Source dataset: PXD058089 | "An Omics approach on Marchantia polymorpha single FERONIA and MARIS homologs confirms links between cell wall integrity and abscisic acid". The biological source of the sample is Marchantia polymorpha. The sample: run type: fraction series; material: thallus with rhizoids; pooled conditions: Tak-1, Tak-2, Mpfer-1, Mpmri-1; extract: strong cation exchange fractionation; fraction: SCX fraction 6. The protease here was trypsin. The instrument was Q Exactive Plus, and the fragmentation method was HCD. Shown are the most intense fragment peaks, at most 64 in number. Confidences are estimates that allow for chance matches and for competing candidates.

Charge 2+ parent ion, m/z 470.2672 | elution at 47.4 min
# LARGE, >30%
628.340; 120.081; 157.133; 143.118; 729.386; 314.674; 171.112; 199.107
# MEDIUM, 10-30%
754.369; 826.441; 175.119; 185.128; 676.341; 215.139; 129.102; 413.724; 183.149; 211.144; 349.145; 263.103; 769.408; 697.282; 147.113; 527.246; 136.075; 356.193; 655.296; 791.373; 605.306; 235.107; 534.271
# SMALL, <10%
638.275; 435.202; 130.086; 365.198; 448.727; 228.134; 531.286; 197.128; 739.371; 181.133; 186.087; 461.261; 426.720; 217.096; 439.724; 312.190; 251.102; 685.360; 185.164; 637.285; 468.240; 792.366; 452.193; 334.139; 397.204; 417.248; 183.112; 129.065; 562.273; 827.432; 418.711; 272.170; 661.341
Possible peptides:
1) LPTPNIER, probability 0.99
Chemical formula: C41H70N12O13
Theoretical neutral mass: 938.5185 Da
Cleavages seen: 6 of 7
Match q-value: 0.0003
Source protein: Uncharacterized protein (AXG93_673s1060, A0A176WIR6)
Position in protein: 132-139
Precursor neutral mass: 938.520 Da
Order not fixed by the main ion series: I6-E7
Matched peaks:
  175.12 y1
  417.25 y3
  531.29 y4
  628.34 y5
  314.67 y5++
  729.39 y6
  365.20 y6++
  826.44 y7
  413.72 y7++
  211.14 b2
  312.19 b3
  356.19 y6-H2O++
  183.15 a2
  461.26 parent-H2O++